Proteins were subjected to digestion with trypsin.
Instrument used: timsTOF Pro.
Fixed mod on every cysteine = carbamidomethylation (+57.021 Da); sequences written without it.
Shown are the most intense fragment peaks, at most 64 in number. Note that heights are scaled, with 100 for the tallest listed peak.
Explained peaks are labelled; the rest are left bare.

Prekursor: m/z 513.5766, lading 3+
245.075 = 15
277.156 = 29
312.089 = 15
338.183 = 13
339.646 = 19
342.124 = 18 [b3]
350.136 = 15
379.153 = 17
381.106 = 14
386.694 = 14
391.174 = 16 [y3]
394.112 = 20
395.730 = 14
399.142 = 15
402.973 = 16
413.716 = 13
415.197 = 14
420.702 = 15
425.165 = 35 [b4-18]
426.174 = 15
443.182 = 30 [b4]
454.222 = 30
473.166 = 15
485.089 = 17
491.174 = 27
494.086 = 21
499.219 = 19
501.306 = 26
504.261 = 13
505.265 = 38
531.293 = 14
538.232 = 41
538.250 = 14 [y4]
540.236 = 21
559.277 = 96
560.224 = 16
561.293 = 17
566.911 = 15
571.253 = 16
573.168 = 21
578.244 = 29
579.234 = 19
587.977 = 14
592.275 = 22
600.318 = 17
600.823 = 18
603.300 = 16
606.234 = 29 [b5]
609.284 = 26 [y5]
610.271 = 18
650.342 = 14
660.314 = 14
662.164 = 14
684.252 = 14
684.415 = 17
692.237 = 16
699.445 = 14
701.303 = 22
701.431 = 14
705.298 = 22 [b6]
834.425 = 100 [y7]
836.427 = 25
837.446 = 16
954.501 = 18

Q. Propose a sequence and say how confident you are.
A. {"PDETYVPKAFDEK": "very strong"}